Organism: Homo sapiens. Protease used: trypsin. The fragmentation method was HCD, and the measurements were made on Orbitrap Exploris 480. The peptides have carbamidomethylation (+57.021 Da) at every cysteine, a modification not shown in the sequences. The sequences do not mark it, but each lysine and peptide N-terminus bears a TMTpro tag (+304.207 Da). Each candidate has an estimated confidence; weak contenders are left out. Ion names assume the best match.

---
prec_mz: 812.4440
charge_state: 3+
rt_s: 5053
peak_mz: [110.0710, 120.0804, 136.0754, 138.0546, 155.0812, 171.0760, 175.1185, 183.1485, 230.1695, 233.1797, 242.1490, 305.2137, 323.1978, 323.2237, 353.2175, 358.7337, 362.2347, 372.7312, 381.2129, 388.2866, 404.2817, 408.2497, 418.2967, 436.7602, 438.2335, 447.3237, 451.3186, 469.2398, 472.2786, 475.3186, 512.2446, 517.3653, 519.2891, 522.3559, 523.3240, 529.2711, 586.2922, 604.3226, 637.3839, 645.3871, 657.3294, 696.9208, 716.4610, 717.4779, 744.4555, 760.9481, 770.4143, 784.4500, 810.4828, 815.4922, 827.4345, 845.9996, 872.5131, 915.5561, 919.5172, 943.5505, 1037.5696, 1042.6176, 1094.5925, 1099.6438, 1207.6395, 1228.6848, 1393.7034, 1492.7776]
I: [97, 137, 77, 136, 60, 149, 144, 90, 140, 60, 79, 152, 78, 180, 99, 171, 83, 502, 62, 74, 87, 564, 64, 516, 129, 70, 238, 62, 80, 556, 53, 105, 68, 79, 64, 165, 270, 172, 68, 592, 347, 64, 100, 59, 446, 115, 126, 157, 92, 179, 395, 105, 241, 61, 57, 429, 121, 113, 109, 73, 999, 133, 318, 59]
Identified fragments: y1 at 175.1185; y5 at 529.2711; y6 at 586.2922; y7 at 657.3294; y8 at 770.4143; y9 at 827.4345; y11 at 1037.5696; y11++ at 519.2891; y12 at 1094.5925; y13 at 1207.6395; y13++ at 604.3226; y15 at 1393.7034; y16 at 1492.7776; b1 at 362.2347; b2 at 475.3186; b4 at 645.3871; b5 at 744.4555; b6 at 815.4922; b7 at 872.5131; b8 at 943.5505; b9 at 1042.6176; b10 at 1099.6438; b11 at 1228.6848; y5-NH3 at 512.2446; a2 at 447.3237; a5 at 716.4610; a8 at 915.5561; int(GP) at 155.0812; int(P[Oxidation]G) at 171.0760; int(GIA) at 242.1490; int(P[Oxidation]GPL) at 381.2129; int(P[Oxidation]GPLG) at 438.2335; int(P[Oxidation]GVAGA) at 469.2398; whole tag at 305.2137
Leading candidate: GLP[Oxidation]GVAGAVGEP[Oxidation]GPLGIAGP[Oxidation]P[Oxidation]GAR
Posterior probability: 0.75
Other contenders: another sequence or form - 0.25